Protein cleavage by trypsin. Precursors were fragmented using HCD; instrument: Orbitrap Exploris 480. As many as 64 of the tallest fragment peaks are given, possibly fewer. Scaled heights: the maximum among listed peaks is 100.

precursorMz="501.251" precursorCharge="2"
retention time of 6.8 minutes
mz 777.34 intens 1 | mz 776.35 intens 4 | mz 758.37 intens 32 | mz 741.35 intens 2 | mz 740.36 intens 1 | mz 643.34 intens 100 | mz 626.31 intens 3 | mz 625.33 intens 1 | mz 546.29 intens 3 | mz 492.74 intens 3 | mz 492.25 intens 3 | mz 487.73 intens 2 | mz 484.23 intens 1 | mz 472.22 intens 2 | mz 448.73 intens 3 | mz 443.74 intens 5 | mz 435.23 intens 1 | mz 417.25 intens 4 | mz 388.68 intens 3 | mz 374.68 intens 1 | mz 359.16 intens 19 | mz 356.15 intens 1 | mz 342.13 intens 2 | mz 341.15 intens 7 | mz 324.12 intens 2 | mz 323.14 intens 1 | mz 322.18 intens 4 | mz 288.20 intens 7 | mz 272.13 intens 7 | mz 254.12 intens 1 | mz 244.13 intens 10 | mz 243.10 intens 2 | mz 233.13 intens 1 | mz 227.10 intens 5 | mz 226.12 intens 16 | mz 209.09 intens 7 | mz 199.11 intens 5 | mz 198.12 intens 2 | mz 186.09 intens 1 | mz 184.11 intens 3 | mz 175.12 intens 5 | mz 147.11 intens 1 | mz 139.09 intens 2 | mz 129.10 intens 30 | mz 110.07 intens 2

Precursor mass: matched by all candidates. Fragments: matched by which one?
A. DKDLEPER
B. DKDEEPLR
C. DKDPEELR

The peptide is DKDPEELR (C). Count of matched b and y ions: 7 for A, 8 for B and 10 for C.

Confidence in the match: 0.99
Explained peaks: y1 (175.12); y2 (288.20); y3 (417.25); y4 (546.29); y5 (643.34); y5 2+ (322.18); y6 (758.37); y7 2+ (443.74); b2 (244.13); b3 (359.16); y5-H2O (625.33); y5-NH3 (626.31); y6-H2O (740.36); y6-NH3 (741.35); y7-NH3 2+ (435.23); b2-H2O (226.12); b2-NH3 (227.10); b3-H2O (341.15); b3-NH3 (342.13); p-H2O 2+ (492.25); p-NH3 2+ (492.74); int(PEE) (356.15)